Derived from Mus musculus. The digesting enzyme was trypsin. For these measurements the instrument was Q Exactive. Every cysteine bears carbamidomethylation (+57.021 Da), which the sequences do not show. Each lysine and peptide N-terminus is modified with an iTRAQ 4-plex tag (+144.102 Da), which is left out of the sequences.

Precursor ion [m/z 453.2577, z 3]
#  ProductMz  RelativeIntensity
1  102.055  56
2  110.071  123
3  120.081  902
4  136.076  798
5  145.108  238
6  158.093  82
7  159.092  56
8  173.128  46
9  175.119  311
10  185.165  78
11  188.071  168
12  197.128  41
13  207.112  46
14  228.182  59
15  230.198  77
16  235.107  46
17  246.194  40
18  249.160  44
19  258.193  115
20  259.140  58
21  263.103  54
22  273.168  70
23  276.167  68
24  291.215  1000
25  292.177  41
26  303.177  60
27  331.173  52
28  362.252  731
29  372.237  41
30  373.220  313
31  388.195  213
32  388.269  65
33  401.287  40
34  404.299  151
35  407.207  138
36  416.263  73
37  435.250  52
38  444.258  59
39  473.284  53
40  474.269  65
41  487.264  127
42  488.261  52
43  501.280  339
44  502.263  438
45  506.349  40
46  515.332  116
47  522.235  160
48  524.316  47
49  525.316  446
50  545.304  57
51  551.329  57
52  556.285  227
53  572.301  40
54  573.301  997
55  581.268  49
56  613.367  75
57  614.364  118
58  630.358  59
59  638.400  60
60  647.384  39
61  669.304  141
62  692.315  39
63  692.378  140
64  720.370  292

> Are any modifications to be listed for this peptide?
The answer is no.

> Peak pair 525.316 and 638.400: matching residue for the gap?
Gap 113.084: leucine or isoleucine (L/I), residue mass 113.084.

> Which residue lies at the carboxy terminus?
Lysine, i.e. K.

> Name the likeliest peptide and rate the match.
IDEAFLYAK - 99%

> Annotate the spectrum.
102.06 is Imm-E, 120.08 is Imm-F, 136.08 is Imm-Y, 145.11 is cleaved tag, 207.11 is internal YA-CO, 230.20 is a1, 235.11 is internal YA, 258.19 is b1, 291.22 is y1, 362.25 is y2, 373.22 is b2, 474.27 is a3, 502.26 is b3, 525.32 is y3, 545.30 is a4, 573.30 is b4, 638.40 is y4, 692.38 is a5, 720.37 is b5

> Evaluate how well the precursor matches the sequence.
theoretical_mz=453.2584; error=-1.5 ppm.

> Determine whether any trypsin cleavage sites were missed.
None were missed.